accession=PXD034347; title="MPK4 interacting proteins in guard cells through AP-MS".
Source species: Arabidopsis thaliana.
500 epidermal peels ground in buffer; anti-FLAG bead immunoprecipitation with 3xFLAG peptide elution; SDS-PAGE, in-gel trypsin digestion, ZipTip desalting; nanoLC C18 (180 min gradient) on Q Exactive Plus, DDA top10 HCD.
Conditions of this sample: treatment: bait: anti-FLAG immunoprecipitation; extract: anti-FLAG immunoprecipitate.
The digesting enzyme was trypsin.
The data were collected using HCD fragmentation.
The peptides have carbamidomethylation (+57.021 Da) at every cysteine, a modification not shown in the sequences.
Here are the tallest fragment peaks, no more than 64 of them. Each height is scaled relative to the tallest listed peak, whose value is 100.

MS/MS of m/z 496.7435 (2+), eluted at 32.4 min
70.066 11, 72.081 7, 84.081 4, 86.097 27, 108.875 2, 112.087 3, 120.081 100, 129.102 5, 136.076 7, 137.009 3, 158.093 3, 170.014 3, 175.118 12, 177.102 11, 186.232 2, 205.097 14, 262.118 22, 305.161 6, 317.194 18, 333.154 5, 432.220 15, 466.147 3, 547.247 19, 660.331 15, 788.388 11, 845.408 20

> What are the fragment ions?
86.097	imm(L/I)
112.087	imm(R-NH3)
120.081	imm(F)
158.093	y_1-NH3
175.118	y_1
177.102	a_2
205.097	b_2
262.118	b_3
305.161	a_4
317.194	y_3
333.154	b_4
432.220	y_4
547.247	y_5
660.331	y_6
788.388	y_8
845.408	y_9

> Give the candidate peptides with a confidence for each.
FGGAIDDAAR
ID confidence: confident, 99%

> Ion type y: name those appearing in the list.
y1, y3, y4, y5, y6, y8 and y9.

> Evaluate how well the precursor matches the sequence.
theoretical_mz=496.7434; error=+0.1 ppm.